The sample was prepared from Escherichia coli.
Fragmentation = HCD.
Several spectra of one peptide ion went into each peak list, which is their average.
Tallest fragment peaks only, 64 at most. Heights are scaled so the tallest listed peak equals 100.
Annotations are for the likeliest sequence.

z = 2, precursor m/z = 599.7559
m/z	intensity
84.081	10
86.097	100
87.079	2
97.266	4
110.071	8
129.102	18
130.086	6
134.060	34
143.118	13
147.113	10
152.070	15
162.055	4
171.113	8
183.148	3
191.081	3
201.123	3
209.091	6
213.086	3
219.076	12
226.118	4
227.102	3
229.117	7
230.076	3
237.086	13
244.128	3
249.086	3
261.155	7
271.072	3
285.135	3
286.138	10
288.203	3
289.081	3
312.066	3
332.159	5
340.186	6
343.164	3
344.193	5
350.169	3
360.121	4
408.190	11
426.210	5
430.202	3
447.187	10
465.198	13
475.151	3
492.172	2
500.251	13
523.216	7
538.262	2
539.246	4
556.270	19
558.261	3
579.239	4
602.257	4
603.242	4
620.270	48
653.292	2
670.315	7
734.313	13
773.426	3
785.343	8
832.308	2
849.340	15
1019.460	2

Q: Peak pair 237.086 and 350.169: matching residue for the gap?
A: The interval measures 113.083 and matches leucine or isoleucine (L/I), residue mass 113.084.

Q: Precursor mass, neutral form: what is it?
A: 1197.497 Da; that is (m/z − 1.00728) times 2.

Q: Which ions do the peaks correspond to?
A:
y1 +K 147.113
y2 +N 261.155
y3 +M[+15.9949] 408.190
y4 +D 523.216
y5 +P 620.270
y6 +N 734.313
y7 +D 849.340
b2 +Y[+15.9949]G 237.086
b3 +I 350.169
b4 +D 465.198
b5 +N 579.239
y1-H2O 129.102
y1-NH3 130.086
y2-NH3 244.128
y3-CH4SO 344.193
y5-CH4SO 556.270
y5-H2O 602.257
y5-NH3 603.242
y6-CH4SO 670.315
y7-CH4SO 785.343
y7-NH3 832.308
b2-H2O 219.076
b3-H2O 332.159
b4-H2O 447.187
a1 152.070
a2 209.091
internal-GI-CO 143.118
internal-GI 171.113
internal-ID-CO 201.123
internal-PD 213.086
internal-ID 229.117
internal-DN 230.076
internal-GID 286.138
internal-IDN 343.164
internal-PDM[+15.9949] 360.121
K-NH3 immonium 84.081
L/I immonium 86.097

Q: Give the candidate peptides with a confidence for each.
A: Y[+15.9949]GIDNPDM[+15.9949]NK [0.99]

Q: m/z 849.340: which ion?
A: Identity of m/z 849.340: y7 - the last 7 residues (DNPDMNK), charge 1+.

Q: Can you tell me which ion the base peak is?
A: The peak at m/z 86.097 is L/I immonium: the immonium ion of leucine or isoleucine.